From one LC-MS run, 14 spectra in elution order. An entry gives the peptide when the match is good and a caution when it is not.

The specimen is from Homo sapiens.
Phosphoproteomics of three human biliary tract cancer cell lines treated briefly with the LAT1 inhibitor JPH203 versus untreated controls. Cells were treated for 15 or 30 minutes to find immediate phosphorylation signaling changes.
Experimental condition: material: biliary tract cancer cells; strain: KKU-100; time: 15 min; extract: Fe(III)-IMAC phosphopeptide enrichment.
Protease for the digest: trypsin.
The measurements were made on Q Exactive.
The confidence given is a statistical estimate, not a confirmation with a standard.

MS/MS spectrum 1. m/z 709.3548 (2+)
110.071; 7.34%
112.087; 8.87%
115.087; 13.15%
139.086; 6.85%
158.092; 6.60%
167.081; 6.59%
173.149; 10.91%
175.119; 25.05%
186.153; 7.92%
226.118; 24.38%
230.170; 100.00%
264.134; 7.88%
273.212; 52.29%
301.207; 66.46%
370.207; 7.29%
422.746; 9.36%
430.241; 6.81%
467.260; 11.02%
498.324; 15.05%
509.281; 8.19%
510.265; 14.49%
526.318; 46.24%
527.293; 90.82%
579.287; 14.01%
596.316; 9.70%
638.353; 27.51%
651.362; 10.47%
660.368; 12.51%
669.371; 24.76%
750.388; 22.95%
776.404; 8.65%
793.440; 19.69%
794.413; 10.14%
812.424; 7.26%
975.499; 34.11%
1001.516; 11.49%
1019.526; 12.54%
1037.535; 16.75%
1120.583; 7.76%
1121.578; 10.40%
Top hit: [+229.1629]-APQPTS[+79.9663]PPASR [0.98]
Error: -1.0 ppm; From protein: Probable E3 ubiquitin-protein ligase DTX2 (DTX2, Q86UW9); Neutral mass: 1416.695 Da
Labelled peaks: 112.087 R-NH3 immonium, 158.092 y1-NH3, 175.119 y1, 226.118 int PQ, 230.170 tag ion, 273.212 a1, 301.207 b1, 430.241 y4, 498.324 a3, 509.281 y5-H2O, 510.265 y5-NH3, 526.318 b3, 527.293 y5, 596.316 y6-H3PO4, 660.368 prec-H3PO4++, 793.440 b6-H3PO4, 794.413 y8-H3PO4, 1019.526 y10-H3PO4

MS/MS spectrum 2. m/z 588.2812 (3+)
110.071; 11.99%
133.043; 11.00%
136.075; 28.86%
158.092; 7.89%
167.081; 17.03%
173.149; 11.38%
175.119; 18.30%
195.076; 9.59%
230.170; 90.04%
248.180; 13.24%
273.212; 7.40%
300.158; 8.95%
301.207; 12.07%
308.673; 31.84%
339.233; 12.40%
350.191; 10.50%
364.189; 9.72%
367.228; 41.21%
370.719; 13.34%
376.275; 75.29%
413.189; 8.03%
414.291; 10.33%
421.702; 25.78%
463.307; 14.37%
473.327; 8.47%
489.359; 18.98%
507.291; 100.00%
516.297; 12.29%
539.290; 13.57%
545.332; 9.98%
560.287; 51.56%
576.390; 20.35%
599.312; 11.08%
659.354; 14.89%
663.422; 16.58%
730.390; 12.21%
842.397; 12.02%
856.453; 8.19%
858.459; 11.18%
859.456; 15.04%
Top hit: [+229.1629]-HYS[+79.9663]QDC[+57.0215]SSIK[+229.1629] [0.99]
Error: +3.1 ppm; From protein: Rho GTPase-activating protein 23 (ARHGAP23, Q9P227); Neutral mass: 1761.822 Da
Labelled peaks: 110.071 H immonium, 133.043 C(cam) immonium, 136.075 Y immonium, 230.170 tag ion, 300.158 b3-H3PO4++, 339.233 a1, 364.189 b4-H3PO4++, 367.228 b1, 376.275 y1, 421.702 b5-H3PO4++, 489.359 y2, 576.390 y3, 599.312 b3-H3PO4, 663.422 y4, 842.397 b5-H3PO4

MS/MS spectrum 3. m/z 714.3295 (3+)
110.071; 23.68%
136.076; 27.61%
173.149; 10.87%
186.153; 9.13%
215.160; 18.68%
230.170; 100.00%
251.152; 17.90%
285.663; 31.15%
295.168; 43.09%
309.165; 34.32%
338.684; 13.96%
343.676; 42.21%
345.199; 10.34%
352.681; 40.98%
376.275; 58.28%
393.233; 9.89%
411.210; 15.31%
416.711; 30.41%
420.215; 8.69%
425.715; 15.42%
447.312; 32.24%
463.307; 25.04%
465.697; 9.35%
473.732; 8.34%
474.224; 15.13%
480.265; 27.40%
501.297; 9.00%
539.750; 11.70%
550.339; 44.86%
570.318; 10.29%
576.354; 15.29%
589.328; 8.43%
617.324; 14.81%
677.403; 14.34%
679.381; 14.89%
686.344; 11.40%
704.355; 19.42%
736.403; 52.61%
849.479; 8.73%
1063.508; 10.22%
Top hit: [+229.1629]-YSHSYLS[+79.9663]DSDTEAK[+229.1629] [0.45]; [+229.1629]-YSHSYLSDS[+79.9663]DTEAK[+229.1629] [0.40]; [+229.1629]-YSHSY[+79.9663]LSDSDTEAK[+229.1629] [0.10]
From protein: Unconventional myosin-XVIIIa (MYO18A, Q92614); Neutral mass: 2139.967 Da
Labelled peaks (best match): 110.071 H immonium, 136.076 Y immonium, 230.170 tag ion, 309.165 b3++, 343.676 b4-H2O++, 352.681 b4++, 376.275 y1, 393.233 b1, 447.312 y2, 480.265 b2, 576.354 y3, 589.328 a3, 617.324 b3, 677.403 y4, 686.344 b4-H2O, 704.355 b4, 1063.508 y8-H3PO4

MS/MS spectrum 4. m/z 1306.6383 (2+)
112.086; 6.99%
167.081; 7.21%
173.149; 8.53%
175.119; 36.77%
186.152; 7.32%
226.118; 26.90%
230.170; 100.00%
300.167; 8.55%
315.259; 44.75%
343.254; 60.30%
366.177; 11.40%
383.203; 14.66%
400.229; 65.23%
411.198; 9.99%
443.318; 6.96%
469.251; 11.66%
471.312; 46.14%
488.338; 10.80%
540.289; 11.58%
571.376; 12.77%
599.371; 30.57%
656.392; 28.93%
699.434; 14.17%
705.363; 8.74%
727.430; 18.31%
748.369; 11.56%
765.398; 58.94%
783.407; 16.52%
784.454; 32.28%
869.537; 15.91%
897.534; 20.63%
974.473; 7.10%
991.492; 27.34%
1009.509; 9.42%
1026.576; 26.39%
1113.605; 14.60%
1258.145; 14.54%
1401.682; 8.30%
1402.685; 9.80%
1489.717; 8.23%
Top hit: [+229.1629]-LQQGAGLESPQGQPEPGAAS[+79.9663]PQR [0.99]
Error: +1.0 ppm; From protein: Coiled-coil domain-containing protein 86 (CCDC86, Q9H6F5); Neutral mass: 2611.262 Da
Labelled peaks: 112.086 R-NH3 immonium, 175.119 y1, 226.118 int PQ, 230.170 tag ion, 315.259 a1, 343.254 b1, 383.203 y3-NH3, 400.229 y3, 411.198 int PQGQ, 443.318 a2, 469.251 y4-H3PO4, 471.312 b2, 540.289 y5-H3PO4, 571.376 a3, 599.371 b3, 656.392 b4, 699.434 a5, 727.430 b5, 765.398 y8-H3PO4, 784.454 b6, 869.537 a7, 897.534 b7, 991.492 y10-H3PO4, 1026.576 b8, 1113.605 b9, 1401.682 y14-H3PO4, 1402.685 y14-H3PO4 13C

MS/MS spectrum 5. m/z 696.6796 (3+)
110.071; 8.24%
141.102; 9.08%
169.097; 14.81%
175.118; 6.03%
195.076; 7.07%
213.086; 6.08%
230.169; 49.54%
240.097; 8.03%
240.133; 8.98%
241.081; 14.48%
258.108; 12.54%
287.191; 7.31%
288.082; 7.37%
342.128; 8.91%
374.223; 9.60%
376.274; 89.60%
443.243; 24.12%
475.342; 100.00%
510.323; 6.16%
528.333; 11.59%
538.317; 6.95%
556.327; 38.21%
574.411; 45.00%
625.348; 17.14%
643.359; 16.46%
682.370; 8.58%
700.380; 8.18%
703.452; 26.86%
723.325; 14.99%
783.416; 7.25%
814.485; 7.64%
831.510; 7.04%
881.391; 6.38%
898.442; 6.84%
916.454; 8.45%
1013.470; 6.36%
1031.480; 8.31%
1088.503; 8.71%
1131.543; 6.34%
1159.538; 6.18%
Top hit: [+229.1629]-GSS[+79.9663]LSGTDDGAQEVVK[+229.1629] [0.95]
Error: -0.9 ppm; From protein: Brefeldin A-inhibited guanine nucleotide-exchange protein 2 (ARFGEF2, Q9Y6D5); Neutral mass: 2087.017 Da
Labelled peaks: 230.169 tag ion, 240.097 int QE-H2O, 258.108 int QE, 287.191 b1, 288.082 int DDG, 374.223 b2, 376.274 y1, 443.243 b3-H3PO4, 475.342 y2, 556.327 b4-H3PO4, 574.411 y3, 643.359 b5-H3PO4, 700.380 b6-H3PO4, 703.452 y4, 723.325 b5-H2O, 814.485 y5-NH3, 831.510 y5, 881.391 b7-H2O, 916.454 b8-H3PO4, 1031.480 b9-H3PO4, 1088.503 b10-H3PO4, 1159.538 b11-H3PO4

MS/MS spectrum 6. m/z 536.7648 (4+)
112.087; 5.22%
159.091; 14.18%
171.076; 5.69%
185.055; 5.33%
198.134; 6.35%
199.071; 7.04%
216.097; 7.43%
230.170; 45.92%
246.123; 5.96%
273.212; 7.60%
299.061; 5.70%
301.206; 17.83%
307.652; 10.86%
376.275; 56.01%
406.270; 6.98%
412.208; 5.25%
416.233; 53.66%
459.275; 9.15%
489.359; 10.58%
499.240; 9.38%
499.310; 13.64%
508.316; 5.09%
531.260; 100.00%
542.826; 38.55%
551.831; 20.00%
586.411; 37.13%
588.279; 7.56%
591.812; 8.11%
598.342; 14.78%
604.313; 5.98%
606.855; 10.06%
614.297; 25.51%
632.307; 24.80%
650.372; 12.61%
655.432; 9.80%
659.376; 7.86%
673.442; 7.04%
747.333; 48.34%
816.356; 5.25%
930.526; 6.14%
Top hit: [+229.1629]-ADDTDSQSWRS[+79.9663]PLK[+229.1629] [0.85]; [+229.1629]-ADDTDSQS[+79.9663]WRSPLK[+229.1629] [0.10]
Error: -2.4 ppm; From protein: Isoform 8 of Filamin-B (FLNB, O75369-8); Neutral mass: 2143.030 Da
Labelled peaks (best match): 112.087 R-NH3 immonium, 159.091 W immonium, 216.097 int SQ, 230.170 tag ion, 273.212 a1, 301.206 b1, 376.275 y1, 406.270 y5-H3PO4++, 416.233 b2, 489.359 y2, 499.310 y6-H3PO4++, 531.260 b3, 542.826 y7-H3PO4++, 586.411 y3, 591.812 y7++, 604.313 a4, 606.855 y8-H3PO4++, 614.297 b4-H2O, 632.307 b4, 650.372 y9-H3PO4++, 655.432 y4-H3PO4, 747.333 b5, 816.356 b6-H2O

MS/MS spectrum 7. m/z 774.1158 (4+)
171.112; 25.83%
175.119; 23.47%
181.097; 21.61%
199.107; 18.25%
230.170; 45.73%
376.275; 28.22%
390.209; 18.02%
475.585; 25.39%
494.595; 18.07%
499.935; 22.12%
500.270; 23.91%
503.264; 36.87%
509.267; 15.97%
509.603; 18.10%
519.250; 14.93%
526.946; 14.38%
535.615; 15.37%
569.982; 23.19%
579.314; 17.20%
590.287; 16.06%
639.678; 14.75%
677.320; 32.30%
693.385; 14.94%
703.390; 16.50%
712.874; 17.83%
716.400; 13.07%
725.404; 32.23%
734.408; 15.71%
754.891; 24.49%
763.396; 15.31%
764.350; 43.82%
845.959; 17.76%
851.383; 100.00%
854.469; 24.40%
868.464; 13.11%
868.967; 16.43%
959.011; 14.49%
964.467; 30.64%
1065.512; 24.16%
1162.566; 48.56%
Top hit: [+229.1629]-LREQGTESRSS[+79.9663]T[+79.9663]PLPTISSSAENTR [0.15]; [+229.1629]-LREQGTESRS[+79.9663]ST[+79.9663]PLPTISSSAENTR [0.15]; [+229.1629]-LREQGT[+79.9663]ESRSST[+79.9663]PLPTISSSAENTR [0.15]; [+229.1629]-LREQGTES[+79.9663]RSST[+79.9663]PLPTISSSAENTR [0.15]; other [0.40]
Neutral mass: 3092.434 Da
Labelled peaks (best match): 175.119 y1, 230.170 tag ion, 390.209 y3, 519.250 y4, 590.287 y5, 677.320 y6, 764.350 y7, 851.383 y8, 964.467 y9, 1065.512 y10, 1162.566 y11

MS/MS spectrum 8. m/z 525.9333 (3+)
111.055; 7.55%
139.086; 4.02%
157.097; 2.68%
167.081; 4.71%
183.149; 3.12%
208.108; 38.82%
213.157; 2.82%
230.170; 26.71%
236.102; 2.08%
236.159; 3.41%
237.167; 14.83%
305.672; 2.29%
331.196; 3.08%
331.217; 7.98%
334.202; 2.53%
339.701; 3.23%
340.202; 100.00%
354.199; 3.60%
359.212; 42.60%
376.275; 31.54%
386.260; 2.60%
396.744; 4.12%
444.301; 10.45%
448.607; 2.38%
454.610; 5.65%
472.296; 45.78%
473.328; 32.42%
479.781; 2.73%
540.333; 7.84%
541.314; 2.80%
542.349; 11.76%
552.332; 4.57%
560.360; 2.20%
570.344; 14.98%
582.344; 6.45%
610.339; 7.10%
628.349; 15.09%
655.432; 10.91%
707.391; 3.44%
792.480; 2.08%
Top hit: [+229.1629]-ELSS[+79.9663]PIS[+79.9663]PK[+229.1629] [0.80]; [+229.1629]-ELS[+79.9663]SPIS[+79.9663]PK[+229.1629] [0.15]
From protein: Microtubule-associated protein 1A (MAP1A, P78559); Neutral mass: 1574.778 Da
Labelled peaks (best match): 230.170 tag ion, 237.167 y2++, 331.217 a1, 359.212 b1, 376.275 y1, 444.301 a2, 472.296 b2, 473.328 y2, 541.314 b3-H2O, 542.349 y3-H3PO4, 628.349 b4-H3PO4, 655.432 y4-H3PO4

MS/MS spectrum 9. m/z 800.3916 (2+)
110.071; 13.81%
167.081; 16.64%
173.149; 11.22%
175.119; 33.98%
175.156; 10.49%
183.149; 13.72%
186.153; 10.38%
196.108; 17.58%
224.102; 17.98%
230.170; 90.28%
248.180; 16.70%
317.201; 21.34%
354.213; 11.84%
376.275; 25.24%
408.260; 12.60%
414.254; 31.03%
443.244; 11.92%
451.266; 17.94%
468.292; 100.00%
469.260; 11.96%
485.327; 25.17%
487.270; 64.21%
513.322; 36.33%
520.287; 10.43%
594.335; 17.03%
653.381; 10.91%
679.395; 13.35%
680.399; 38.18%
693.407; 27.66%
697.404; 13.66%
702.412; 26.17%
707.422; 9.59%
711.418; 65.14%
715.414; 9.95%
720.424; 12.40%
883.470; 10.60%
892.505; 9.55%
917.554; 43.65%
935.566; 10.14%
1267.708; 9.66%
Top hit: [+229.1629]-STS[+79.9663]PIIGS[+79.9663]PPVR [0.85]; [+229.1629]-ST[+79.9663]SPIIGS[+79.9663]PPVR [0.10]
Error: +0.8 ppm; From protein: Protein PAT1 homolog 1 (PATL1, Q86TB9); Neutral mass: 1598.769 Da
Labelled peaks (best match): 175.119 y1, 230.170 tag ion, 317.201 b1, 354.213 y3-NH3, 451.266 y4-NH3, 468.292 y4, 487.270 b3-H3PO4, 594.335 y6-H3PO4, 697.404 b5-H3PO4, 707.422 y7-H3PO4, 917.554 y9-H3PO4

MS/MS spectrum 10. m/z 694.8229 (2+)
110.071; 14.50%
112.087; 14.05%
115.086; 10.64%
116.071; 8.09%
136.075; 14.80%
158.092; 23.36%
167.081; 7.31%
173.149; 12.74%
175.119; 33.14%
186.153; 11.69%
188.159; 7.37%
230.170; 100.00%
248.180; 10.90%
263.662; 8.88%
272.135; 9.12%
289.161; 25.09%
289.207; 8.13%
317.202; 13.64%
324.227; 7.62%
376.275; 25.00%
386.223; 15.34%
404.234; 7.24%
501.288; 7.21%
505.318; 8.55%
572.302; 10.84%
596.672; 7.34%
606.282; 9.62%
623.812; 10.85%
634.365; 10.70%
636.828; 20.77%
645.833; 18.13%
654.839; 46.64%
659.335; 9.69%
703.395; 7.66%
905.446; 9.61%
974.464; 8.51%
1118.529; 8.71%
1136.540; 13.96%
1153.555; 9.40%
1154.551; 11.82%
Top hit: [+229.1629]-SS[+79.9663]WLSTEGGR [0.65]; [+229.1629]-SSWLS[+79.9663]TEGGR [0.20]; [+229.1629]-SSWLST[+79.9663]EGGR [0.10]
From protein: Rab11 family-interacting protein 5 (RAB11FIP5, Q9BXF6); Neutral mass: 1387.631 Da
Labelled peaks (best match): 112.087 R-NH3 immonium, 158.092 y1-NH3, 175.119 y1, 230.170 tag ion, 272.135 y3-NH3, 289.161 y3, 289.207 a1, 317.202 b1, 386.223 b2-H3PO4, 572.302 b3-H3PO4, 606.282 y6, 645.833 prec-H3PO4++, 905.446 y8, 974.464 y9-H3PO4

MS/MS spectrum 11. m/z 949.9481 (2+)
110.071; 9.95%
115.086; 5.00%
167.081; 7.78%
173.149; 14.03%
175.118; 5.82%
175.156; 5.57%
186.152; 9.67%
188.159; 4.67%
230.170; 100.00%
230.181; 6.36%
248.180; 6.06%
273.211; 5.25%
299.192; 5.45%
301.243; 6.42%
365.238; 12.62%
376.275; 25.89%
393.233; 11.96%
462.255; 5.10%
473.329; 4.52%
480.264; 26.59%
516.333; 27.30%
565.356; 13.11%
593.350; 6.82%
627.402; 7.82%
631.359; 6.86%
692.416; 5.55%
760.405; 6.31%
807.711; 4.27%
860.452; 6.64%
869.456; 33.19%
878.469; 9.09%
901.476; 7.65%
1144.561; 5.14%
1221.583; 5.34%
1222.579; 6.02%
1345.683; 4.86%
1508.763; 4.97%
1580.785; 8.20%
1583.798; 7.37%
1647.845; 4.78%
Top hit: [+229.1629]-YSIVS[+79.9663]SEEDGM[+15.9949]K[+229.1629] [0.50]; [+229.1629]-YSIVSS[+79.9663]EEDGM[+15.9949]K[+229.1629] [0.45]
From protein: Inward rectifier potassium channel 2 (KCNJ2, P63252); Neutral mass: 1897.882 Da
Labelled peaks (best match): 230.170 tag ion, 365.238 a1, 376.275 y1, 393.233 b1, 462.255 b2-H2O, 480.264 b2, 516.333 y3-CH4SO, 565.356 a3, 593.350 b3, 631.359 y4-CH4SO, 692.416 b4, 760.405 y5-CH4SO, 1221.583 b9-H3PO4, 1222.579 b9-H3PO4 13C

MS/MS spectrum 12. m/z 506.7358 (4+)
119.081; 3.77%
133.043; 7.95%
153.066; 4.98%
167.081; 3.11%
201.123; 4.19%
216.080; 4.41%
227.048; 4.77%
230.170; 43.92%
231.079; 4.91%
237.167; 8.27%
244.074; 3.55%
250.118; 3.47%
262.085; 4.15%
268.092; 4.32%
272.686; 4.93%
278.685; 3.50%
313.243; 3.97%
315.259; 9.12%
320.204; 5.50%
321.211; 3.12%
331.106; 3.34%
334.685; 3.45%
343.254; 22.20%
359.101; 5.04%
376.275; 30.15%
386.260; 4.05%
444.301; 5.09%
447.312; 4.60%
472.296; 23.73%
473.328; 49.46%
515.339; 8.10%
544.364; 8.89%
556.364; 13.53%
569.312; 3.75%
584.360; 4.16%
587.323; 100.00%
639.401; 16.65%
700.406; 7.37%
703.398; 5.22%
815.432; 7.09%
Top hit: [+229.1629]-LEDLDTC[+57.0215]M[+15.9949]M[+15.9949]T[+79.9663]PK[+229.1629] [0.99]
Error: +1.1 ppm; From protein: F-actin-uncapping protein LRRC16A (CARMIL1, Q5VZK9); Neutral mass: 2022.914 Da
Labelled peaks: 133.043 C(cam) immonium, 230.170 tag ion, 237.167 y2++, 244.074 int TC[+57.0215]-H2O, 262.085 int TC[+57.0215], 278.685 y3-H3PO4++, 315.259 a1, 343.254 b1, 376.275 y1, 444.301 a2, 472.296 b2, 473.328 y2, 556.364 y3-H3PO4, 569.312 b3-H2O, 587.323 b3, 700.406 b4, 703.398 y4-H3PO4, 815.432 b5

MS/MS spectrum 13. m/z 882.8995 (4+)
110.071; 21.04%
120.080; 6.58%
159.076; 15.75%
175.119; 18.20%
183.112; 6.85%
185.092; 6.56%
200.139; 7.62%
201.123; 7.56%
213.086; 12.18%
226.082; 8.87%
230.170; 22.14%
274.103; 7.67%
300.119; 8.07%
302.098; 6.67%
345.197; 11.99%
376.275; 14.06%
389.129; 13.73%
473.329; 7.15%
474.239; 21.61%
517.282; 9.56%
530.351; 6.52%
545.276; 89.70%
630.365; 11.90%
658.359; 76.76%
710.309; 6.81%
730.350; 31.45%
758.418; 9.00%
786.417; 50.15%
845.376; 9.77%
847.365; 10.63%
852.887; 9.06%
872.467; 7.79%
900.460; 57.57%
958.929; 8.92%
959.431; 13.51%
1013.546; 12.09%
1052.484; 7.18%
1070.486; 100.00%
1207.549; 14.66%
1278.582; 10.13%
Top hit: [+229.1629]-DEALQNISADDLPDSAS[+79.9663]QAAHPQDSAFSYR [0.50]; [+229.1629]-DEALQNISADDLPDS[+79.9663]ASQAAHPQDSAFSYR [0.45]
From protein: GTPase-activating protein and VPS9 domain-containing protein 1 (GAPVD1, Q14C86); Neutral mass: 3527.569 Da
Labelled peaks (best match): 110.071 H immonium, 120.080 F immonium, 159.076 int SA, 175.119 y1, 183.112 int IS-H2O, 185.092 int PD-CO, 201.123 int IS, 213.086 int PD, 230.170 tag ion, 274.103 int SAD, 300.119 int PDS, 302.098 int ADD, 345.197 b1, 389.129 int SADD, 474.239 b2, 517.282 a3, 545.276 b3, 630.365 a4, 658.359 b4, 730.350 y6, 758.418 a5, 786.417 b5, 845.376 y7, 852.887 y16-H3PO4++, 872.467 a6, 900.460 b6, 958.929 y18-H3PO4++, 959.431 y18-H3PO4++ 13C, 1013.546 b7, 1052.484 y9-H2O, 1070.486 y9, 1207.549 y10, 1278.582 y11

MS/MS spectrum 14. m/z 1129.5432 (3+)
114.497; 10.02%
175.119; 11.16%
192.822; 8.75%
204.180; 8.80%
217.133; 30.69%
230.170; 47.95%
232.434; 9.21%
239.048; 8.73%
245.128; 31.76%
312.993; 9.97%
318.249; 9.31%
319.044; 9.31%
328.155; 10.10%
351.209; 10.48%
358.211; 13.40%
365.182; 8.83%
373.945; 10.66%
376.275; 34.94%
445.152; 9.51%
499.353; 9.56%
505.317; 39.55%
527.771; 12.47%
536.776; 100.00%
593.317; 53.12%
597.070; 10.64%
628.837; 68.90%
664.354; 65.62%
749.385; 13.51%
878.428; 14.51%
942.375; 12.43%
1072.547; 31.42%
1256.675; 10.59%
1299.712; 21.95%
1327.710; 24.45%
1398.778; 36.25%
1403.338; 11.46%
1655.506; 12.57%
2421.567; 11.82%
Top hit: [+229.1629]-IRAEEEDLAAVPFLAS[+79.9663]DNEEEEDEK[+229.1629] [0.90]
Error: +6.5 ppm; From protein: E3 ubiquitin-protein ligase HERC2 (HERC2, O95714); Neutral mass: 3385.608 Da
Labelled peaks: 217.133 int PF-CO, 230.170 tag ion, 245.128 int PF, 358.211 int PFL, 376.275 y1, 499.353 b2, 505.317 y2, 527.771 b7-H2O++, 536.776 b7++, 593.317 b8++, 628.837 b9++, 664.354 b10++, 749.385 y4, 878.428 y5, 1072.547 b7, 1256.675 b9, 1299.712 a10, 1327.710 b10